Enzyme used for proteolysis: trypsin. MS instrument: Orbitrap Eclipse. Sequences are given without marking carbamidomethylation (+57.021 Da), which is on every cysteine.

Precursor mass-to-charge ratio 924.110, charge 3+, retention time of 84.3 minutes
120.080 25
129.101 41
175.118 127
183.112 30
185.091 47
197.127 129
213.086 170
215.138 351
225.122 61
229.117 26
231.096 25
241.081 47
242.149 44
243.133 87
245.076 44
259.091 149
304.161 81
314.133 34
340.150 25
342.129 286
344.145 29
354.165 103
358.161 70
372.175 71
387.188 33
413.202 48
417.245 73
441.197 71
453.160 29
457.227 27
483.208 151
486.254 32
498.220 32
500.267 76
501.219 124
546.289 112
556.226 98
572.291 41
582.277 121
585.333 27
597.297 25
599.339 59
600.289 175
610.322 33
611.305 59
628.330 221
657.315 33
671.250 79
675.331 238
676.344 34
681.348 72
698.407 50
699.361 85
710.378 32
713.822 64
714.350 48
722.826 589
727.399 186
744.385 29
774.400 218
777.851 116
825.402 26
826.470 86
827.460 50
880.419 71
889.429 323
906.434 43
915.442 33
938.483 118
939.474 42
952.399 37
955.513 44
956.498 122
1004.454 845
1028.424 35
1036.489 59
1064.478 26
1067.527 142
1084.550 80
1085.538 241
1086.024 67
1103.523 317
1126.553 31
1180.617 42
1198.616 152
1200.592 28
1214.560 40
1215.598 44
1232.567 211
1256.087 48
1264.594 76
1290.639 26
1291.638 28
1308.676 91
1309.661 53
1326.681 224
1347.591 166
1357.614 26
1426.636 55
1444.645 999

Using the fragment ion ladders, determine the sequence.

The precursor ion at m/z 924.110 carries charge 3+, so its neutral mass is 2769.308 Da.

With water plus a proton (19.018) as the starting point, the y ladder from the C-terminus reads:
y1 175.118: +156.100 = R
y2 304.161: +129.043 = E
y3 417.245: +113.084 = L/I
y4 546.289: +129.044 = E
y5 675.331: +129.042 = E
y6 774.400: +99.069 = V
y7 889.429: +115.029 = D
y8 1004.454: +115.025 = D
y9 1103.523: +99.069 = V
y10 1232.567: +129.044 = E
y11 1347.591: +115.024 = D
y12 1444.645: +97.054 = P
Difference between MH+ and the last y ion: 1325.67 = a gap, left open

b series read N-terminus first; origin at a proton (1.007):
b2 243.133: +242.126 = a gap that fits E + L/I, or K + N (order open)
b3 372.175: +129.042 = E
b4 501.219: +129.044 = E
b5 600.289: +99.070 = V
b6 699.361: +99.072 = V
b8 956.498: +257.137 = a gap that fits E + K, or R + T (order open)
b9 1085.538: +129.040 = E
b10 1198.616: +113.078 = L/I
b11 1326.681: +128.065 = Q

Partial sequence: (242.126 Da)EEVV(257.137 Da)ELQPDEVDDVEELER. L = Leu or Ile.

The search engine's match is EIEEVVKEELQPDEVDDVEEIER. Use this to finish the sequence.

EI weighs 242.127, for the gap of 242.126.
KE weighs 257.138, for the gap of 257.137.
The peptide's calculated mass is 2769.308 Da.

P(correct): 99%
Assignments:
- y1+, 175.118
- y2+, 304.161
- y3+, 417.245
- y4+, 546.289
- y5+, 675.331
- y6+, 774.400
- y7+, 889.429
- y8+, 1004.454
- y9+, 1103.523
- y10+, 1232.567
- y11+, 1347.591
- y12+, 1444.645
- y12++, 722.826
- y17++, 1036.489
- y18++, 1086.024
- y21++, 1264.594
- b2+, 243.133
- b3+, 372.175
- b4+, 501.219
- b5+, 600.289
- b6+, 699.361
- b8+, 956.498
- b9+, 1085.538
- b10+, 1198.616
- b11+, 1326.681
- y5-H2O+, 657.315
- y10-H2O+, 1214.560
- y12-H2O+, 1426.636
- y12-H2O++, 713.822
- y13-H2O++, 777.851
- y19-H2O++, 1126.553
- y21-NH3++, 1256.087
- b2-H2O+, 225.122
- b3-H2O+, 354.165
- b4-H2O+, 483.208
- b5-H2O+, 582.277
- b6-H2O+, 681.348
- b8-H2O+, 938.483
- b8-NH3+, 939.474
- b9-H2O+, 1067.527
- b10-H2O+, 1180.617
- b11-H2O+, 1308.676
- b11-NH3+, 1309.661
- b14-H2O++, 825.402
- a2+, 215.138
- a5+, 572.291
- internal PD-CO, 185.091
- internal PD, 213.086
- internal EV, 229.117
- internal EE-CO, 231.096
- internal EE-H2O, 241.081
- internal LQ, 242.149
- internal DE, 245.076
- internal EE, 259.091
- internal EEV-H2O, 340.150
- internal PDE, 342.129
- internal DEV, 344.145
- internal EEV, 358.161
- internal KEE, 387.188
- internal PDEV, 441.197
- internal EEVV, 457.227
- internal VKEE, 486.254
- internal PDEVD, 556.226
- internal PDEVDD, 671.250